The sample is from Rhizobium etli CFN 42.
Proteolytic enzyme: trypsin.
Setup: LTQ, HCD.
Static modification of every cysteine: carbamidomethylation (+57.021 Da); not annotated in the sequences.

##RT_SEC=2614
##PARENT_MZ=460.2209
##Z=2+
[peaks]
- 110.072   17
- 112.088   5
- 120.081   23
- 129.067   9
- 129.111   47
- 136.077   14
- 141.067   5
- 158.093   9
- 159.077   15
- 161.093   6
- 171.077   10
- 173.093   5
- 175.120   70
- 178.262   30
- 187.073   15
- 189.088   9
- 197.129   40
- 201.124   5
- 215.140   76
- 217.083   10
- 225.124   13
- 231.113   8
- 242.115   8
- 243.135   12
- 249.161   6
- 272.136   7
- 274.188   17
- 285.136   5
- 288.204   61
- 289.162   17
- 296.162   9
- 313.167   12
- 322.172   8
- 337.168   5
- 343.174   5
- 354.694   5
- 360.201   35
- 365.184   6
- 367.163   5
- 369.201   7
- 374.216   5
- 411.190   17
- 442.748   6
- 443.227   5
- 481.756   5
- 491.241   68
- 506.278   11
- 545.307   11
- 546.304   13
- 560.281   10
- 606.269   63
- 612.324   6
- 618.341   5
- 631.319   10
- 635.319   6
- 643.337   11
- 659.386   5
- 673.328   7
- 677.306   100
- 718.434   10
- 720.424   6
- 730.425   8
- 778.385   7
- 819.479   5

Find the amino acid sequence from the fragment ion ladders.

The 2+ precursor at m/z 460.2209 corresponds to a neutral mass of 918.427 Da.

The y-ion series, read from the C-terminus, with a start of 19.018 (water plus a proton):
y1 175.120: +156.102 = R
y2 289.162: +114.042 = N
y3 360.201: +71.039 = A
y4 491.241: +131.040 = M
y5 606.269: +115.028 = D
y6 677.306: +71.037 = A
Final y -> MH+: 242.13 = maybe E + L/I, or K + N; order not shown

What the steps support is [gap 242.13]ADMANR; they leave the rest open.

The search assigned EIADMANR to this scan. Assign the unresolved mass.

242.13 = EI (calculated 242.127)
Total: 918.423 Da calculated, 918.427 Da from the precursor.

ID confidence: 0.99
Annotation:
* 677.31 = y6
* 215.14 = a2
* 175.12 = y1
* 491.24 = y4
* 606.27 = y5
* 360.20 = y3
* 411.19 = b4-H2O
* 289.16 = y2
* 187.07 = int AD
* 159.08 = int AD-CO
* 225.12 = b2-H2O
* 243.14 = b2
* 296.16 = b3-H2O
* 158.09 = y1-NH3
* 272.14 = y2-NH3
* 112.09 = imm(R-NH3)
* 343.17 = y3-NH3